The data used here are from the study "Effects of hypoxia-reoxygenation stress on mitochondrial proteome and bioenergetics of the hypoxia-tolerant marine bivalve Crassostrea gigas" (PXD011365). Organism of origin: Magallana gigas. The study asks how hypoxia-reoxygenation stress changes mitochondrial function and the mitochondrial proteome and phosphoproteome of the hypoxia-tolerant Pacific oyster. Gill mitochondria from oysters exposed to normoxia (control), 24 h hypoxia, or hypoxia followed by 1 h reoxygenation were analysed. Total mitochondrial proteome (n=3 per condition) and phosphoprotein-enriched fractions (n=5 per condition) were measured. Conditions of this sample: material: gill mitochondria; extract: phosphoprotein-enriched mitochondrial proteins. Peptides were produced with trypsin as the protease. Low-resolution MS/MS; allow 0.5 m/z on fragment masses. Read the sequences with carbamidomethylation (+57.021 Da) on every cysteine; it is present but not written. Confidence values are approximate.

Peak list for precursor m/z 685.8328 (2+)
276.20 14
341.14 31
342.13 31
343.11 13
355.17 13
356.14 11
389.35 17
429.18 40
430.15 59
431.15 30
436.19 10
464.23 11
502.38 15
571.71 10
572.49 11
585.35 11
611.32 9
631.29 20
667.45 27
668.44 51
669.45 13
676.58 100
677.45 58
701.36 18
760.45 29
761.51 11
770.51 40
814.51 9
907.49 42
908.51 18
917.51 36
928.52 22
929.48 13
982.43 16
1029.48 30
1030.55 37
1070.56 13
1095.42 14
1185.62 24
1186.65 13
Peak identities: 276.20 -> y(2)+ | 389.35 -> y(3)+ | 502.38 -> y(4)+ | 631.29 -> y(5)+ | 760.45 -> y(6)+ | 907.49 -> y(7)+ | 1070.56 -> y(8)+ | 1185.62 -> y(9)+ | 464.23 -> b(4)+ | 611.32 -> b(5)+ | 982.43 -> b(8)+ | 1095.42 -> b(9)+ | 436.19 -> a(4)+ | 676.58 -> prec-H2O++ | 761.51 -> y(6)+ iso1 | 908.51 -> y(7)+ iso1 | 1186.65 -> y(9)+ iso1
Interpretation: GQDYFEELITR (99%)
Precursor error: -0.3 ppm
Matched intensity: 38%
Backbone bonds with an ion: 8 of 10
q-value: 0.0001
Residues whose order the peaks leave open: G1-Q2, T10-R11